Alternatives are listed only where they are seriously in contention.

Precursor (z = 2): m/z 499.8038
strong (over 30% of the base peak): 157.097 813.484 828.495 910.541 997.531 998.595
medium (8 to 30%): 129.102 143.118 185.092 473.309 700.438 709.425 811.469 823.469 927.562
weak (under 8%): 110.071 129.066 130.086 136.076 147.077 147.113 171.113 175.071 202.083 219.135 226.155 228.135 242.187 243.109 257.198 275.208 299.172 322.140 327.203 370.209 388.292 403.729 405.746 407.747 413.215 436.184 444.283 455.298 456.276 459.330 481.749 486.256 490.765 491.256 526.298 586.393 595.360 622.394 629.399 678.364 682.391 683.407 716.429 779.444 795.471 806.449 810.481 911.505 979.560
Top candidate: AVQNLPTKK, 0.99
Mass error: +1.0 ppm
Matched intensity: 47%
Bond coverage: 7 of 8
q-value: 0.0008
Protein's organism: Homo sapiens
Matched peaks:
147.113 y1
275.208 y2
473.309 y4
586.393 y5
700.438 y6
828.495 y7
927.562 y8
171.113 b2
299.172 b3
413.215 b4
526.298 b5
129.102 y1-H2O
130.086 y1-NH3
257.198 y2-H2O
455.298 y4-H2O
683.407 y6-NH3
810.481 y7-H2O
811.469 y7-NH3
405.746 y7-H2O^2
910.541 y8-NH3
143.118 a2
998.595 p
327.203 PTK internal
Apparently also in the isolation window: SSNSYAIKK/2 at m/z 499.27, with b2 175.071, y3 388.292, y4 459.330, y5 622.394, y6 709.425, y7 823.469

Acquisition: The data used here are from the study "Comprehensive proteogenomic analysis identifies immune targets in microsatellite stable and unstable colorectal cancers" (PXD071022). This one is from Homo sapiens. Sample conditions: material: primary tumor tissue (colon); clinical group: colorectal adenocarcinoma; extract: HLA class I peptides (W6/32 immunoprecipitation). No protease was used to prepare these peptides. Instrument used: Orbitrap Ascend.